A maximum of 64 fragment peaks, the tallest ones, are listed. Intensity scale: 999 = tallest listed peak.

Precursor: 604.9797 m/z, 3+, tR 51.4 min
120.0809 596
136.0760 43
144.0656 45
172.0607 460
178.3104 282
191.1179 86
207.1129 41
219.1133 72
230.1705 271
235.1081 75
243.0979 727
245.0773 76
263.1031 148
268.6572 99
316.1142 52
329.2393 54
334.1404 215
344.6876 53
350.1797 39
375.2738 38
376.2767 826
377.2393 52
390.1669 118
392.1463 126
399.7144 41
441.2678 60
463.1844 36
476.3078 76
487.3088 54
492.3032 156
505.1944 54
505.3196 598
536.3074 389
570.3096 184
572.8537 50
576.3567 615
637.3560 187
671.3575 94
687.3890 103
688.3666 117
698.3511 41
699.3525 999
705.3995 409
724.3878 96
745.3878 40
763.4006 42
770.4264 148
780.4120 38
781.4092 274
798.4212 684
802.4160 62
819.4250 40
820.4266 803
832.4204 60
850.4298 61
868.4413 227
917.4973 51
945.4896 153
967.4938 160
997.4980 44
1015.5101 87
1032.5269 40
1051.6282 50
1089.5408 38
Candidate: (+229.16)-GPGEEVFSGSTC(+57.02)K(+229.16) - 99%
PTMs: a TMT 6/10/11-plex tag on the N-terminus, carbamidomethylation on C12 and a TMT 6/10/11-plex tag on K13
Calculated monoisotopic mass: 1811.9129 Da
Explained intensity: 49%
Backbone bonds with an ion: 10 of 12
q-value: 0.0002
Order taken from the database: G1-G3
Explained peaks: y1 = 376.2767, y2 = 536.3074, y2++ = 268.6572, y3 = 637.3560, y4 = 724.3878, y5 = 781.4092, y6 = 868.4413, y7 = 1015.5101, b3 = 441.2678, b4 = 570.3096, b5 = 699.3525, b6 = 798.4212, b7 = 945.4896, b8 = 1032.5269, b9 = 1089.5408, y5-H2O = 763.4006, y6-H2O = 850.4298, y7-H2O = 997.4980, b6-H2O = 780.4120, a5 = 671.3575, a6 = 770.4264, a7 = 917.4973, FS-CO internal = 207.1129, FS internal = 235.1081, GEE internal = 316.1142, Imm-F = 120.0809, tag ion = 230.1705

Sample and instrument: The sample originates from Arabidopsis thaliana. Recorded for this sample: strain: Col-4; material: seedlings; genotype: wild type; medium: half-strength Murashige and Skoog, 1% sucrose, agar; fraction: 5. The digest was prepared with trypsin. The mass spectrometer used was Orbitrap Fusion Lumos, with HCD as the fragmentation method.